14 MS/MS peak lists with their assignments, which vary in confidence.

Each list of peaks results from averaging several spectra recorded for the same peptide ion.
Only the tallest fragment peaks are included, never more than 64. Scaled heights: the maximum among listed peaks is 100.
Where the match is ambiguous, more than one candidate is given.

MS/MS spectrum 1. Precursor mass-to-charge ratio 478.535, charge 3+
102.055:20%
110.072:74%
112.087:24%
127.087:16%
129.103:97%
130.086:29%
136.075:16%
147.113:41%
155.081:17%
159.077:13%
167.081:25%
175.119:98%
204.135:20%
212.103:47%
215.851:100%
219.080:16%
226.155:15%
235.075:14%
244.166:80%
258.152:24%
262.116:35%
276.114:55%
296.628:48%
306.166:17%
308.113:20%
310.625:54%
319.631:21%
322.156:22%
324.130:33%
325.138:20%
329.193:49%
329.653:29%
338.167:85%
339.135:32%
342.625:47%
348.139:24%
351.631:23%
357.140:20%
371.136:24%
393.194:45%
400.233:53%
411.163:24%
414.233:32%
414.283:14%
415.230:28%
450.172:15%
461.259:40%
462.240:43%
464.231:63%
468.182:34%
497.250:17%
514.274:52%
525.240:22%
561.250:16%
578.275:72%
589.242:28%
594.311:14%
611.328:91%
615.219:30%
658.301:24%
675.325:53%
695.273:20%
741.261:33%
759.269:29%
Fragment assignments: 175.119 -> y1 +R, 322.156 -> y2 +M(+15.99), 393.194 -> y3 +A, 464.231 -> y4 +A, 578.275 -> y5 +N, 675.325 -> y6 +P, 338.167 -> y6 2+, 324.130 -> b3 +DAH, 411.163 -> b4 +S, 468.182 -> b5 +G, 615.219 -> b6 +M(+15.99), 308.113 -> b6 2+, 351.631 -> b7 2+ +S, 759.269 -> b8 +G, 258.152 -> y2-CH4SO, 329.193 -> y3-CH4SO, 400.233 -> y4-CH4SO, 514.274 -> y5-CH4SO, 561.250 -> y5-NH3, 611.328 -> y6-CH4SO, 658.301 -> y6-NH3, 306.166 -> y6-CH4SO 2+, 329.653 -> y6-NH3 2+, 450.172 -> b5-H2O, 342.625 -> b7-H2O 2+, 695.273 -> b8-CH4SO, 741.261 -> b8-H2O, 371.136 -> b8-H2O 2+, 159.077 -> a2, 110.072 -> H immonium, 112.087 -> R-NH3 immonium
Proposed peptides:
1. DAHSGM(+15.99)SGPNAAM(+15.99)R: 0.99

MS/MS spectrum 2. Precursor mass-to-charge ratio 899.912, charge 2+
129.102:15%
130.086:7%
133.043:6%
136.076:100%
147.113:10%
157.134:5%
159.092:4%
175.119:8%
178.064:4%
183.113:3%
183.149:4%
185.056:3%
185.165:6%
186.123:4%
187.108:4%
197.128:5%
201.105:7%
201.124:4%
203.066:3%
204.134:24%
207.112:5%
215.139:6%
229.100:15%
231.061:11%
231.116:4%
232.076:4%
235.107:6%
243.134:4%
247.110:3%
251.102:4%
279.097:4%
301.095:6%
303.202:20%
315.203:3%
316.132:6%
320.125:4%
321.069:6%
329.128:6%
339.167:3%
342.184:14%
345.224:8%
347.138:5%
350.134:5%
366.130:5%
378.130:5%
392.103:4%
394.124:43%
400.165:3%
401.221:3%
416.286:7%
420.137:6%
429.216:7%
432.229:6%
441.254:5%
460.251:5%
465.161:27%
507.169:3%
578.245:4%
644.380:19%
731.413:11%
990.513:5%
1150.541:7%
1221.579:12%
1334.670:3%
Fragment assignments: 147.113 -> y1 +K, 204.134 -> y2 +G, 303.202 -> y3 +V, 416.286 -> y4 +I, 644.380 -> y6 +PM, 731.413 -> y7 +S, 990.513 -> y9 +C(+57.02)V, 1150.541 -> y10 +C(+57.02), 1221.579 -> y11 +A, 1334.670 -> y12 +I, 231.061 -> b2 +DD, 394.124 -> b3 +Y, 465.161 -> b4 +A, 578.245 -> b5 +I, 129.102 -> y1-H2O, 130.086 -> y1-NH3, 186.123 -> y2-H2O, 187.108 -> y2-NH3, 203.066 -> a2, 366.130 -> a3, 201.105 -> int(PM-CO), 207.112 -> int(YA-CO), 229.100 -> int(PM), 232.076 -> int(AC(+57.02)), 235.107 -> int(YA), 251.102 -> int(DY-CO), 279.097 -> int(DY), 316.132 -> int(SPM), 321.069 -> int(C(+57.02)C(+57.02)), 329.128 -> int(C(+57.02)VS-H2O), 342.184 -> int(PMI), 347.138 -> int(C(+57.02)VS), 350.134 -> int(DYA), 392.103 -> int(AC(+57.02)C(+57.02)), 401.221 -> int(MIVG), 420.137 -> int(C(+57.02)C(+57.02)V), 429.216 -> int(SPMI), 441.254 -> int(PMIV), 507.169 -> int(C(+57.02)C(+57.02)VS), 133.043 -> C(cam) immonium, 136.076 -> Y immonium
Proposed peptides:
1. DDYAIAC(+57.02)C(+57.02)VSPMIVGK: 0.99

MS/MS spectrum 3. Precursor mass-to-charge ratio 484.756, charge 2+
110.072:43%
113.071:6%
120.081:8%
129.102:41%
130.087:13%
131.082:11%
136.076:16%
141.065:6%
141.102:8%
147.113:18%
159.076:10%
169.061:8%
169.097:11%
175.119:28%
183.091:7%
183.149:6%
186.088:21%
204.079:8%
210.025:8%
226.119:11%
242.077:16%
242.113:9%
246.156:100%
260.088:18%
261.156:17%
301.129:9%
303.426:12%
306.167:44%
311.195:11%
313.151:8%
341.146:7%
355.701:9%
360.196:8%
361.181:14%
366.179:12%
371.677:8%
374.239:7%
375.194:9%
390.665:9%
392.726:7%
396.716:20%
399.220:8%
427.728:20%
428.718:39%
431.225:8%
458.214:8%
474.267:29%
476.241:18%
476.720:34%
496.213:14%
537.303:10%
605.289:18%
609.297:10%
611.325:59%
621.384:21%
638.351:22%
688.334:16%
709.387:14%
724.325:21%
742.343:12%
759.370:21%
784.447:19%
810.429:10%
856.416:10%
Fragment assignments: 147.113 -> y1 +K, 261.156 -> y2 +N, 374.239 -> y3 +I, 537.303 -> y4 +Y, 638.351 -> y5 +T, 709.387 -> y6 +A, 810.429 -> y7 +T, 159.076 -> b2 +AS, 129.102 -> y1-H2O, 130.087 -> y1-NH3, 396.716 -> y7-H2O 2+, 141.065 -> b2-H2O, 242.113 -> b3-H2O, 313.151 -> b4-H2O, 131.082 -> a2, 476.241 -> p-NH3 2+, 136.076 -> Y immonium
Proposed peptides:
1. ASTATYINK: 0.99

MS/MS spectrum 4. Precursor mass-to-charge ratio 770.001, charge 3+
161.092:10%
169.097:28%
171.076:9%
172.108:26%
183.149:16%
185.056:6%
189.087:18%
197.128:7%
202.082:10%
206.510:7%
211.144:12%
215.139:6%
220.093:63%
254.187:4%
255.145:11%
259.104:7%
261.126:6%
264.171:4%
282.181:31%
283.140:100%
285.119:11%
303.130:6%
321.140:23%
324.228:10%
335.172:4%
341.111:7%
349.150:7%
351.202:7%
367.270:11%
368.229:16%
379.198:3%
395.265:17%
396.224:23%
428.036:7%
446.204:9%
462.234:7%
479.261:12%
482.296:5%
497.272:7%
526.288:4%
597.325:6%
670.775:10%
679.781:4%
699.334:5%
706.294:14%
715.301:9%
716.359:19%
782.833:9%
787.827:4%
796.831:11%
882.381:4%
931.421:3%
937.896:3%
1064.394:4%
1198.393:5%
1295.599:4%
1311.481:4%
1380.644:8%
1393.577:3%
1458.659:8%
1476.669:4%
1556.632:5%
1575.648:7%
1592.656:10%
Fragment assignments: 169.097 -> b2 +AP, 282.181 -> b3 +I, 395.265 -> b4 +L, 482.296 -> b5 +S, 597.325 -> b6 +D, 931.421 -> b9 +SSC(+57.02), 1380.644 -> b13, 264.171 -> b3-H2O, 254.187 -> a3, 367.270 -> a4
Proposed peptides:
1. APILSDSSC(+57.02)KSAYPGQITS(+79.97)N(+0.98)M: 0.50
2. APILSDSSC(+57.02)KSAYPGQIT(+79.97)SN(+0.98)M: 0.35

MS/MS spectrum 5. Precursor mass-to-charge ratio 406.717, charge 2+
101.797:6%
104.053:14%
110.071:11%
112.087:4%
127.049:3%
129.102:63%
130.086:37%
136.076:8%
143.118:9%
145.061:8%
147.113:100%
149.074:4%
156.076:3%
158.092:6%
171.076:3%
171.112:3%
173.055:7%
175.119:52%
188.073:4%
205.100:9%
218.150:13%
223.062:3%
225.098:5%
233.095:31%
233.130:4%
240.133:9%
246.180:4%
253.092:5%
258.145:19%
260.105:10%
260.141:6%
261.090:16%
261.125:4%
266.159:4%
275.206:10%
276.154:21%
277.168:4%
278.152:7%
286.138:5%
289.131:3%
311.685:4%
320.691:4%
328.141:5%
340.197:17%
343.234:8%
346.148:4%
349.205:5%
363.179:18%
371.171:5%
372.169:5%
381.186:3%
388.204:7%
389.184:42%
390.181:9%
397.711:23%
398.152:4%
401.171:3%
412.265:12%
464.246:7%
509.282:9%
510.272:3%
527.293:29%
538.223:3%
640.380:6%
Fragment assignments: 147.113 -> y1 +K, 275.206 -> y2 +K, 412.265 -> y3 +H, 527.293 -> y4 +N(+0.98), 640.380 -> y5 +L, 320.691 -> y5 2+, 349.205 -> y6 2+ +G, 173.055 -> b2 +DG, 286.138 -> b3 +L, 401.171 -> b4 +N(+0.98), 538.223 -> b5 +H, 129.102 -> y1-H2O, 130.086 -> y1-NH3, 509.282 -> y4-H2O, 510.272 -> y4-NH3, 145.061 -> a2, 258.145 -> a3, 397.711 -> p-H2O 2+, 381.186 -> int(N(+0.98)HK), 110.071 -> H immonium
Proposed peptides:
1. DGLN(+0.98)HKK: 0.99

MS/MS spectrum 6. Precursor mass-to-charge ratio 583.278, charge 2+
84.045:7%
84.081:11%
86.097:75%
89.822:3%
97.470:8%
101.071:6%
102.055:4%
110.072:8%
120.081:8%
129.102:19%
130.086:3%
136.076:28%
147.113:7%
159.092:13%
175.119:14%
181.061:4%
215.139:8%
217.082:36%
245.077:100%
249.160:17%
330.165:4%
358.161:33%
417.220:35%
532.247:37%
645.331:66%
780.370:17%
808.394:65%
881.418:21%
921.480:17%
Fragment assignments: 175.119 -> y1 +R, 417.220 -> y4 +GNA, 532.247 -> y5 +D, 645.331 -> y6 +L, 808.394 -> y7 +Y, 921.480 -> y8 +L, 245.077 -> b2 +DE, 358.161 -> b3 +L, 217.082 -> a2, 330.165 -> a3, 84.045 -> E-H2O immonium, 86.097 -> L/I immonium, 102.055 -> E immonium, 136.076 -> Y immonium
Proposed peptides:
1. DELYLDGNAR: 0.99

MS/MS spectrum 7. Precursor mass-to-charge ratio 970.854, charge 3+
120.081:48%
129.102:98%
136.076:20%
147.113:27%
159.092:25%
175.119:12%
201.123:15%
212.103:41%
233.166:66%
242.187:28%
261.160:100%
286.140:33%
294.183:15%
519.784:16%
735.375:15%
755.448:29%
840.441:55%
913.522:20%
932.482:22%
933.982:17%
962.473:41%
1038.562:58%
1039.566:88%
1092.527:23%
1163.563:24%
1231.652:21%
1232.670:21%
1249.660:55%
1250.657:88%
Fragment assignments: 147.113 -> y1 +K, 755.448 -> y6, 913.522 -> y8 +GT, 735.375 -> y13 2+, 840.441 -> y15 2+ +PI, 286.140 -> b3 +DLG, 1231.652 -> b10, 129.102 -> y1-H2O, 201.123 -> a2, 136.076 -> Y immonium, 159.092 -> W immonium, 1232.670 -> b10 iso1
Proposed peptides:
1. DLGLKELYLWPINADQQGTPQQVRK: 0.90

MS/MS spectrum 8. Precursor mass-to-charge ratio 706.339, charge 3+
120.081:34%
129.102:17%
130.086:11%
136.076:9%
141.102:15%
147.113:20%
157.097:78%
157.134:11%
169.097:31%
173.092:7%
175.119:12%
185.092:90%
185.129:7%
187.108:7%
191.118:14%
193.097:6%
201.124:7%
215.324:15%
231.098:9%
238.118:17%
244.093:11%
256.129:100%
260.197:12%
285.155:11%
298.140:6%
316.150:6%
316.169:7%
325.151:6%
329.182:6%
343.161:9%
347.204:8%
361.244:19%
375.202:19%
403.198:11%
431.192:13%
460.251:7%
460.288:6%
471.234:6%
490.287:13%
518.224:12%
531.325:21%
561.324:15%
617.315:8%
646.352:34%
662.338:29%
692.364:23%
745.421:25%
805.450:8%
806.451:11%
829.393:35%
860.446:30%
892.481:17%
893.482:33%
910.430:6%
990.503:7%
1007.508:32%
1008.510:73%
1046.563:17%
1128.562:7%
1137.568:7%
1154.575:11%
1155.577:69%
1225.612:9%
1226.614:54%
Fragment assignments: 175.119 -> y1 +R, 347.204 -> y3 +TA, 460.288 -> y4 +L, 531.325 -> y5 +A, 646.352 -> y6 +D, 745.421 -> y7 +V, 860.446 -> y8 +D, 1007.508 -> y9 +F, 173.092 -> b2 +AT, 343.161 -> b4-H2O, 120.081 -> F immonium, 136.076 -> Y immonium
Proposed peptides:
1. ATSTISVGYDN(+0.98)FDVDALTAR: 0.90

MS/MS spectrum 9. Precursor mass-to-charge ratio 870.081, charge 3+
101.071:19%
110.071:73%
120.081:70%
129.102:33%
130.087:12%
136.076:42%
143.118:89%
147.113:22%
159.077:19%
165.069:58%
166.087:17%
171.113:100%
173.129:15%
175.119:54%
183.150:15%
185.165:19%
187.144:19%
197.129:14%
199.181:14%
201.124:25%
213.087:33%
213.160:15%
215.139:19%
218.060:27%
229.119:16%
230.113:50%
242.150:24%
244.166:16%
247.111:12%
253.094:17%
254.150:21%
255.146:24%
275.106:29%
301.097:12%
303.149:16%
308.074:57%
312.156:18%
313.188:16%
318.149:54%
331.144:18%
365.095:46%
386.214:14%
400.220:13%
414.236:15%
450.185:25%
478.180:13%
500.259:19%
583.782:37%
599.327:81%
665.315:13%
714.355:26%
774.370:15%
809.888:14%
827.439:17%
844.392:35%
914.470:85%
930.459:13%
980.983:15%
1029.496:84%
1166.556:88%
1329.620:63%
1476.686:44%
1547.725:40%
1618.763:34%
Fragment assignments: 175.119 -> y1 +R, 386.214 -> y3 +NP, 500.259 -> y4 +N, 599.327 -> y5 +V, 714.355 -> y6 +D, 827.439 -> y7 +L, 914.470 -> y8 +S, 1029.496 -> y9 +D, 1166.556 -> y10 +H, 583.782 -> y10 2+, 1329.620 -> y11 +Y, 665.315 -> y11 2+, 1476.686 -> y12 +F, 1547.725 -> y13 +A, 774.370 -> y13 2+, 1618.763 -> y14 +A, 809.888 -> y14 2+, 930.459 -> y17 2+ +GAL, 980.983 -> y18 2+ +T, 171.113 -> b2 +AV, 318.149 -> b3 +M(+15.99), 478.180 -> b4 +C(+57.02), 255.146 -> y2-NH3, 254.150 -> b3-CH4SO, 143.118 -> a2, 450.185 -> a4, 159.077 -> int(TG), 173.129 -> int(SL-CO), 187.144 -> int(IT-CO), 197.129 -> int(IT-H2O), 201.124 -> int(SL), 215.139 -> int(IT), 218.060 -> int(C(+57.02)G), 229.119 -> int(LD), 230.113 -> int(TGA), 242.150 -> int(GAL), 247.111 -> int(VM(+15.99)), 253.094 -> int(HD), 308.074 -> int(M(+15.99)C(+57.02)), 313.188 -> int(GALA), 331.144 -> int(C(+57.02)GI), 365.095 -> int(M(+15.99)C(+57.02)G), 110.071 -> H immonium, 120.081 -> F immonium, 136.076 -> Y immonium
Proposed peptides:
1. AVM(+15.99)C(+57.02)GITGALAAFYHDSLDVNNPR: 0.99

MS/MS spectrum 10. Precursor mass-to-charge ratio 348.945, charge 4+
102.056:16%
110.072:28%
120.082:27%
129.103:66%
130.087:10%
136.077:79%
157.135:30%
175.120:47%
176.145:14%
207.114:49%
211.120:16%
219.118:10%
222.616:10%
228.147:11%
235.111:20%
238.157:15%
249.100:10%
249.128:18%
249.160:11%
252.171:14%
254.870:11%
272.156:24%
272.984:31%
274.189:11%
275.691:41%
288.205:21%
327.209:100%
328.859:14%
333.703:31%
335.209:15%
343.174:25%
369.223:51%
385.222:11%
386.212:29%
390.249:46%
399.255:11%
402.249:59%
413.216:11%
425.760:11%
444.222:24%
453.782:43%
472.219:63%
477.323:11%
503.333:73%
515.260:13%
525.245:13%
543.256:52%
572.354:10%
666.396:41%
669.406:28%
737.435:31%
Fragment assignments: 175.120 -> y1 +R, 390.249 -> y3 +SK, 503.333 -> y4 +L, 252.171 -> y4 2+, 666.396 -> y5 +Y, 333.703 -> y5 2+, 737.435 -> y6 +A, 369.223 -> y6 2+, 425.760 -> y7 2+ +I, 228.147 -> b2 +AR, 343.174 -> b3 +D, 472.219 -> b4 +E, 543.256 -> b5 +A, 211.120 -> b2-NH3, 525.245 -> b5-H2O, 444.222 -> a4, 515.260 -> a5, 207.114 -> int(AY-CO), 235.111 -> int(AY), 102.056 -> E immonium, 136.077 -> Y immonium
Proposed peptides:
1. ARDEAIAYLSKR: 0.99

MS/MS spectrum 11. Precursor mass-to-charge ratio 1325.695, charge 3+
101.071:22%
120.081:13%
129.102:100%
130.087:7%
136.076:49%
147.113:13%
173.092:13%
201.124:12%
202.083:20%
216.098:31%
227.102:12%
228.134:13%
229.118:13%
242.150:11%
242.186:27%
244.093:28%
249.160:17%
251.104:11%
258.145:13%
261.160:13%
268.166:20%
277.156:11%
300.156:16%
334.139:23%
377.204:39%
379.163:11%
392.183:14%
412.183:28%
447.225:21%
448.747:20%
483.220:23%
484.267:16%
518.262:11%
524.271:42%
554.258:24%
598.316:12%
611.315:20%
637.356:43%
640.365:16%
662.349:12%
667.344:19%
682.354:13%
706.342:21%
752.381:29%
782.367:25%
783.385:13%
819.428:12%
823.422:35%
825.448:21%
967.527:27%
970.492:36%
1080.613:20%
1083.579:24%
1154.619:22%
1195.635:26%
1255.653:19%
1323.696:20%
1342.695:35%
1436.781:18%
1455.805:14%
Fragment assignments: 667.344 -> y5, 173.092 -> b2 +AT, 640.365 -> b6, 825.448 -> b8 +GQ, 448.747 -> b9 2+ +A, 967.527 -> b10 +A, 484.267 -> b10 2+, 1080.613 -> b11 +L, 1195.635 -> b12 +D, 598.316 -> b12 2+, 1323.696 -> b13 +Q, 662.349 -> b13 2+, 1436.781 -> b14 +L, 819.428 -> y7-H2O, 268.166 -> b3-H2O, 300.156 -> int(ALD), 379.163 -> int(YSQ), 412.183 -> int(PEGQ), 483.220 -> int(PEGQA), 554.258 -> int(PEGQAA), 101.071 -> Q immonium, 136.076 -> Y immonium
Proposed peptides:
1. ATLKPEGQAALDQLYSQLSNLDPKDGSVVVLGYTDRI: 0.90

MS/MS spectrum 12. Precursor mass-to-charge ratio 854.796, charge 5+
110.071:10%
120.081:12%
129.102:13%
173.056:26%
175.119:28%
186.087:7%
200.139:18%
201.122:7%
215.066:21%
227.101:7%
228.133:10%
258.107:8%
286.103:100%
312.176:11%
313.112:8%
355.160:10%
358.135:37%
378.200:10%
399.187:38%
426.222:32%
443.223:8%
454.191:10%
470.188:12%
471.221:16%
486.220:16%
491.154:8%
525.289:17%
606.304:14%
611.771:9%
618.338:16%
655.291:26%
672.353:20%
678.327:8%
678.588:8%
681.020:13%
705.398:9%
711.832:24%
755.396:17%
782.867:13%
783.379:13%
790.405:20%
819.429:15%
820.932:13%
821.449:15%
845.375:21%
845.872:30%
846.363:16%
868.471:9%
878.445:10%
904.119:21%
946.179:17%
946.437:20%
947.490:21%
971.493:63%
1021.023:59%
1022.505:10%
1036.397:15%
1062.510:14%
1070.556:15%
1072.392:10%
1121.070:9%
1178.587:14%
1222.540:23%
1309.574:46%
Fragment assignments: 175.119 -> y1 +R, 618.338 -> y5, 755.396 -> y6 +H, 378.200 -> y6 2+, 868.471 -> y7 +L, 820.932 -> y15 2+, 878.445 -> y16 2+ +D, 971.493 -> y18 2+ +GE, 1021.023 -> y19 2+ +V, 681.020 -> y19 3+, 1070.556 -> y20 2+ +V, 1121.070 -> y21 2+ +T, 1178.587 -> y22 2+ +D, 904.119 -> y25 3+ +PEQ, 173.056 -> b2 +DG, 358.135 -> b4 +AN, 471.221 -> b5 +I, 454.191 -> b5-NH3, 443.223 -> a5, 355.160 -> int(PEQ), 470.188 -> int(PEQD), 110.071 -> H immonium, 120.081 -> F immonium
Proposed peptides:
1. DGANIQDN(+0.98)C(+57.02)VMHGFPEQDTVVGEDGHIGHSAILHGC(+57.02)IIR: 0.90

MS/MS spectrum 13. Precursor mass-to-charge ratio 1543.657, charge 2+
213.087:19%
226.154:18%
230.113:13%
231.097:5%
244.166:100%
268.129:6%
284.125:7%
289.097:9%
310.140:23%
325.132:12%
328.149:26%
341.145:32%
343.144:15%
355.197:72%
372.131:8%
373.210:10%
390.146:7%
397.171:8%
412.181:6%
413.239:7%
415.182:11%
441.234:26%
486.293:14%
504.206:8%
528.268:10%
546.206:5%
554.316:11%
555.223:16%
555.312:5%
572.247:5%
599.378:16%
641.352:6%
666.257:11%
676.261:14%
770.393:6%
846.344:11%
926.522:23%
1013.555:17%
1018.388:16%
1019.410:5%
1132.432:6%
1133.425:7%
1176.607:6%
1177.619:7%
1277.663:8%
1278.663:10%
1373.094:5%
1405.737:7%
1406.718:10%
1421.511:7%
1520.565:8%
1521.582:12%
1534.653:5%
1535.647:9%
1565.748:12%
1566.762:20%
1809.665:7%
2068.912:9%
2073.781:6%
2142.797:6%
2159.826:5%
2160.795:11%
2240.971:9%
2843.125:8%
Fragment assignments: 244.166 -> y2 +PK, 373.210 -> y3 +E, 486.293 -> y4 +I, 599.378 -> y5 +L, 926.522 -> y8 +PTE, 1013.555 -> y9 +S, 1176.607 -> y10 +Y, 1277.663 -> y11 +T, 1405.737 -> y13 +GA, 1565.748 -> y14 +C(+57.02), 2068.912 -> y18, 2240.971 -> y20 +GD, 343.144 -> b3 +C(+39.99)KA, 555.223 -> b5 +PD, 846.344 -> b7 +QY, 1018.388 -> b9 +GD, 1133.425 -> b10 +N(+0.98), 1521.582 -> b13 +C(+57.02)EV, 1809.665 -> b16 +C(+57.02)GA, 2073.781 -> b18 +TY, 2160.795 -> b19 +S, 2843.125 -> b25, 226.154 -> y2-H2O, 355.197 -> y3-H2O, 325.132 -> b3-H2O, 666.257 -> b6-NH3, 2142.797 -> b19-H2O, 1534.653 -> p-H2O 2+, 213.087 -> int(PD), 230.113 -> int(GAT), 231.097 -> int(TE), 284.125 -> int(APD), 289.097 -> int(C(+57.02)GA), 310.140 -> int(PTE-H2O), 328.149 -> int(PTE), 341.145 -> int(PDQ), 390.146 -> int(C(+57.02)GAT), 412.181 -> int(APDQ), 415.182 -> int(SPTE), 441.234 -> int(PTEL), 504.206 -> int(PDQY), 554.316 -> int(PTELI), 676.261 -> int(PDQYGD), 555.312 -> int(PTELI) iso1, 1177.619 -> y10 iso1, 1278.663 -> y11 iso1, 1406.718 -> y13 iso1, 1566.762 -> y14 iso1
Proposed peptides:
1. C(+39.99)KAPDQYGDN(+0.98)C(+57.02)EVC(+57.02)GATYSPTELIEPK: 0.99

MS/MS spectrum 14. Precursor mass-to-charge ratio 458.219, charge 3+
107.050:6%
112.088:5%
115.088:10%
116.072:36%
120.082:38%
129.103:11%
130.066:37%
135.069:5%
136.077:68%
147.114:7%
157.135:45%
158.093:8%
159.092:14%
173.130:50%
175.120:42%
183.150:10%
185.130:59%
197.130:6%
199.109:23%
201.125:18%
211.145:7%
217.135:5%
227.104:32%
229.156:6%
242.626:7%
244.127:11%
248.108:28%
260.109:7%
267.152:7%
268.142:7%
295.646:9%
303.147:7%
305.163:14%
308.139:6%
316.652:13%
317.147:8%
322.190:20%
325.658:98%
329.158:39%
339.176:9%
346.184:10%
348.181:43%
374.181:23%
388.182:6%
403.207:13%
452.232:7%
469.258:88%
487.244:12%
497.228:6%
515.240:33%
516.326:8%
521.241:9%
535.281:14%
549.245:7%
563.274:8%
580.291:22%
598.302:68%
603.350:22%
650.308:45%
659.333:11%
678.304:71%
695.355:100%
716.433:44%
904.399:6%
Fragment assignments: 175.120 -> y1 +R, 322.190 -> y2 +F, 469.258 -> y3 +F, 598.302 -> y4 +E, 695.355 -> y5 +P, 348.181 -> y5 2+, 329.158 -> b3 +DGR, 515.240 -> b4 +W, 678.304 -> b5 +Y, 388.182 -> b6 2+ +P, 904.399 -> b7 +E, 158.093 -> y1-NH3, 305.163 -> y2-NH3, 580.291 -> y4-H2O, 339.176 -> y5-H2O 2+, 497.228 -> b4-H2O, 487.244 -> a4, 650.308 -> a5, 199.109 -> int(PE-CO), 227.104 -> int(PE), 521.241 -> int(PEFF), 563.274 -> int(GRWY), 112.088 -> R-NH3 immonium, 120.082 -> F immonium, 136.077 -> Y immonium, 159.092 -> W immonium
Proposed peptides:
1. DGRWYPEFFR: 0.99

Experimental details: The sample derives from Escherichia coli. The fragmentation method was HCD.